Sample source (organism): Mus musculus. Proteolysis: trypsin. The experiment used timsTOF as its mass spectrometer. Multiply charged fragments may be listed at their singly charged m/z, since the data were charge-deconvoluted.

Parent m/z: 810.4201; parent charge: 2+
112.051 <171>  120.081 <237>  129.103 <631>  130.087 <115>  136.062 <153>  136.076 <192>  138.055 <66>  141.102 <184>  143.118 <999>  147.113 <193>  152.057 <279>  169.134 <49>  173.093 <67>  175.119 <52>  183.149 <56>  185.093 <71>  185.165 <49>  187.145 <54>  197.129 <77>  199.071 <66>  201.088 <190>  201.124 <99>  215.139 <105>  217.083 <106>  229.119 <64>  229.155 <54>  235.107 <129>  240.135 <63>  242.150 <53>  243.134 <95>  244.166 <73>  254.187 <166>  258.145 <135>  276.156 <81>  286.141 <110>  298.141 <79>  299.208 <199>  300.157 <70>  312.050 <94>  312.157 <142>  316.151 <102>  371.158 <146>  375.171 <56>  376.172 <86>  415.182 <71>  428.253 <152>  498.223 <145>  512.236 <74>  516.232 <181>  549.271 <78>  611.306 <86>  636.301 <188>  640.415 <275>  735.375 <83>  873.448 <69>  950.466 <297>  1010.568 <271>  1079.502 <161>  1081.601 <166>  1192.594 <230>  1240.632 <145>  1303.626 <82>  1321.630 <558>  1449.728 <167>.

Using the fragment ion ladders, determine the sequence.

Precursor m/z 810.4201, charge 2+, neutral mass 1618.826 Da.

y series, C-terminal end first, starting from the mass of water plus a proton (19.018):
y1 147.113: +128.095 = K
y2 276.156: +129.043 = E
y4 549.271: +273.115 = a gap (could be C(+57.02) + L/I, or S + W, in either order)
y5 636.301: +87.030 = S
y6 735.375: +99.074 = V
y8 950.466: +215.091 = a gap (could be N + T, or Q + S, in either order)
y9 1079.502: +129.036 = E
y10 1192.594: +113.092 = L/I
y11 1321.630: +129.036 = E
y12 1449.728: +128.098 = K
The last y ion falls 170.10 short of MH+, which corresponds to L/I with the terminal +57.02

b-ion ladder, read starting at the N-terminus, from a single proton (1.007):
b ion 299.208: +298.201 = a gap (residues unknown)
b ion 428.253: +129.045 = E

Result: [Carbamidomethyl]-LKELE[215.091 Da]VS[273.115 Da]EK, incomplete where a mass is shown. Mass does not tell L from I, so L stands for either.

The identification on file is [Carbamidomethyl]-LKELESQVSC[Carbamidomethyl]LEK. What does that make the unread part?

215.091 = SQ (calculated 215.091)
273.115 = C[Carbamidomethyl]L (calculated 273.115)
Whole peptide: calculated 1618.824 Da, measured 1618.826.

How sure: high
Assigned peaks: 129.103 y(1)-H2O, 130.087 y(1)-NH3, 143.118 a(1), 147.113 y(1), 258.145 y(2)-H2O, 276.156 y(2), 299.208 b(2), 428.253 b(3), 549.271 y(4), 636.301 y(5), 735.375 y(6), 950.466 y(8), 1079.502 y(9), 1192.594 y(10), 1303.626 y(11)-H2O, 1321.630 y(11), 1449.728 y(12)